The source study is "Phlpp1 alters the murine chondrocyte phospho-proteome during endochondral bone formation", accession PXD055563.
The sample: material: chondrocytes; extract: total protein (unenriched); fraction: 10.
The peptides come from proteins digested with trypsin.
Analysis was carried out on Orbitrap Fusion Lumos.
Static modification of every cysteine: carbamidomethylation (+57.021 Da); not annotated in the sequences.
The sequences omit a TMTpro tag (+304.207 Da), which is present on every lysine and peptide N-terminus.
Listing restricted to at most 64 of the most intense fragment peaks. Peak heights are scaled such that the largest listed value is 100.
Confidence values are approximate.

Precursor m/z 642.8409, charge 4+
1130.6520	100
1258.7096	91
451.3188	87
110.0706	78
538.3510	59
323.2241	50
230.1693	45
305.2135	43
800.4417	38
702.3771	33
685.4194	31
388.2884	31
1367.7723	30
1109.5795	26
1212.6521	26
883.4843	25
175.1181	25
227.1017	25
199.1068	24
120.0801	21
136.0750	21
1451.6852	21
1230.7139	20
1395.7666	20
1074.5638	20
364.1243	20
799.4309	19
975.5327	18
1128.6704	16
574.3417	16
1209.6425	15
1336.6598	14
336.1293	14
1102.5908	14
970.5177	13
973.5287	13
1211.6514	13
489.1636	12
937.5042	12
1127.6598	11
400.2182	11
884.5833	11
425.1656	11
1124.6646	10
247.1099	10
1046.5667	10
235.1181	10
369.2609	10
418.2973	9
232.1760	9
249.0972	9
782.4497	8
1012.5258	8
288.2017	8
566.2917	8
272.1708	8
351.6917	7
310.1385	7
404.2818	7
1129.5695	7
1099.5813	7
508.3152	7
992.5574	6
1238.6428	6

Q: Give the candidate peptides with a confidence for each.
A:
1. KFMDQHPEM[Oxidation]DFSK: 0.99

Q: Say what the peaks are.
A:
1130.6520  b4
1258.7096  b5
451.3188  y1
110.0706  imm(H)
538.3510  y2
305.2135  tag ion
800.4417  y4
685.4194  y3
1367.7723  a6
1109.5795  y7-CH4SO
883.4843  y5-CH4SO
120.0801  imm(F)
1230.7139  a5
1395.7666  b6
489.1636  internal PEM[Oxidation]D
884.5833  b2
369.2609  b1++
1012.5258  y6-CH4SO
508.3152  b3++

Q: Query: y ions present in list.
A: y1, y2, y3 and y4.